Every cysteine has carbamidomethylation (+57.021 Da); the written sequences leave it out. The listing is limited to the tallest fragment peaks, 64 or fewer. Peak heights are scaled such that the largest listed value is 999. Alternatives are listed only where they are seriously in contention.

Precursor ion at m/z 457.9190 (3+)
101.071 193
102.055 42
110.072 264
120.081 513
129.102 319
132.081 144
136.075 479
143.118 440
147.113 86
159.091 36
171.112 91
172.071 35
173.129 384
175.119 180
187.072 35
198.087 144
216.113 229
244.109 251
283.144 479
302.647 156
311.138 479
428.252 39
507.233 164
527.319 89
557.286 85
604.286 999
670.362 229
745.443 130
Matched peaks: [(175.119, "y1"), (507.233, "y5"), (604.286, "y6"), (302.647, "y6^2"), (428.252, "b5"), (527.319, "b6"), (129.102, "a2"), (101.071, "imm. Q")]
Assignment: VGISAVIQPGGSMR - 90%
PTMs: none; Formula: C58H102N18O18S; Share of listed intensity explained: 32%; Protein: Bifunctional purine biosynthesis protein PurH (purH, Q88DK3); Precursor neutral mass: 1370.735 Da

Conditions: Material from Pseudomonas putida KT2440 was analysed. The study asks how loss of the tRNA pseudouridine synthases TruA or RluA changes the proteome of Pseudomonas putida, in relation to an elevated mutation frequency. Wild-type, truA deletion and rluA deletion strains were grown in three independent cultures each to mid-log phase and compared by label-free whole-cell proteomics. Sample details: strain: PaW85 (KT2440 isogenic); material: whole cells; genotype: rluA deletion; medium: M9 glucose + casamino acids; time: mid-log phase. Protease: trypsin. MS used: LTQ Orbitrap XL.